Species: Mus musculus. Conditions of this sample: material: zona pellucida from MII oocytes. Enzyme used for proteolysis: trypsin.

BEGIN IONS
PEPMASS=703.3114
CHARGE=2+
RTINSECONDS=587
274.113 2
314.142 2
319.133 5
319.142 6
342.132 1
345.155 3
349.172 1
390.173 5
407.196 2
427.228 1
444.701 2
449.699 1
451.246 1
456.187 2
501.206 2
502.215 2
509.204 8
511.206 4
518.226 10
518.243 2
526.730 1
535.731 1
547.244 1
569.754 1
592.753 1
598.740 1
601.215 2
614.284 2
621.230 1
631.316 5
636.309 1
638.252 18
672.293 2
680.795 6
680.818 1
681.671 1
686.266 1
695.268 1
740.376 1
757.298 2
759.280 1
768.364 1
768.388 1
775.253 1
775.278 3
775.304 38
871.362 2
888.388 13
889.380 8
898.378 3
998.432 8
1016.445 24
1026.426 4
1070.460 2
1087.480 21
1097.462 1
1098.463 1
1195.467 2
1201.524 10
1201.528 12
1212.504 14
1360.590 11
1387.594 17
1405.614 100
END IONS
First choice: [+57.0215]-FNAQLHEC[+57.0215]SSR
Chance of being right: 0.80
Also possible: nothing close
Ion assignments: int(NAQ) = 314.142, b2 = 319.142, b3 = 390.173, int(NAQL) = 427.228, y7^2 = 444.701, b4-NH3 = 501.206, y4 = 509.204, b4 = 518.243, y9-NH3^2 = 535.731, y10-NH3^2 = 592.753, b5-NH3 = 614.284, y5-NH3 = 621.230, b5 = 631.316, y5 = 638.252, a6 = 740.376, y6-H2O = 757.298, b6 = 768.388, y6 = 775.304, y7-NH3 = 871.362, y7 = 888.388, y8-H2O = 998.432, y8 = 1016.445, y9-NH3 = 1070.460, y9 = 1087.480, y10 = 1201.528, precursor = 1405.614